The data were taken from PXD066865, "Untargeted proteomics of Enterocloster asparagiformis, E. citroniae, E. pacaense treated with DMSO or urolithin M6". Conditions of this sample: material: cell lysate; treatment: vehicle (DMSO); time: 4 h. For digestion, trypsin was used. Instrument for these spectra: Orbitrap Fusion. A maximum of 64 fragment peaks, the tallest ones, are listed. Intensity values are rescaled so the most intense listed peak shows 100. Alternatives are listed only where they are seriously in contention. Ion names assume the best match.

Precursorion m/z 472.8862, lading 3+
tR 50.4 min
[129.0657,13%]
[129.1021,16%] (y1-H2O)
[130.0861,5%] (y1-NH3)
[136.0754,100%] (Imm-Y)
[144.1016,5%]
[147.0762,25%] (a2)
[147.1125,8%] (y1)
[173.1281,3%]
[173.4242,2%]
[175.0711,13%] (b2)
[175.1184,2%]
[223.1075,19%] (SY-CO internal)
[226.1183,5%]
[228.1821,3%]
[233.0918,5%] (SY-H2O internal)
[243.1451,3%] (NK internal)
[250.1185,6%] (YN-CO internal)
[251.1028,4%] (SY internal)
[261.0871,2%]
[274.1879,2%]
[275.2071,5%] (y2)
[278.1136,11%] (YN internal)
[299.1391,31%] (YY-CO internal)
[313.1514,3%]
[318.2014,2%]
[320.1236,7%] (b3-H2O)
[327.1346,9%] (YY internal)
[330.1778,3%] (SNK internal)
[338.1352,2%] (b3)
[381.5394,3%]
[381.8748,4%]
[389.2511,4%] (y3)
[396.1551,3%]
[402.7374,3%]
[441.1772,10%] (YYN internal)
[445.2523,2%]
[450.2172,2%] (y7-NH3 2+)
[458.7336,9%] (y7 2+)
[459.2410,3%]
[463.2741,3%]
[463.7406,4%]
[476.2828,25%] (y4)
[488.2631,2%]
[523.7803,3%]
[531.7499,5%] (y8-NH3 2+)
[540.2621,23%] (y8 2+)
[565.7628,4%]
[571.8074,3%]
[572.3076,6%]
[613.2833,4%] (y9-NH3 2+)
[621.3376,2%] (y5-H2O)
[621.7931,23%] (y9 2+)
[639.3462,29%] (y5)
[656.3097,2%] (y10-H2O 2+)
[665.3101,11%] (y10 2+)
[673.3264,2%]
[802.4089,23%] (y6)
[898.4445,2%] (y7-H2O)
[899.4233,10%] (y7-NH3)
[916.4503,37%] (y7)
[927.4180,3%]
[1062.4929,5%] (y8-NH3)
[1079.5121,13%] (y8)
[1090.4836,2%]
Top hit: SSYYNYYSNKK
Certainty: 0.99
Alternatives: n/a
Theoretical neutral mass: 1415.6357 Da | Measured neutral mass: 1415.637 Da | Order not shown by the fragments: none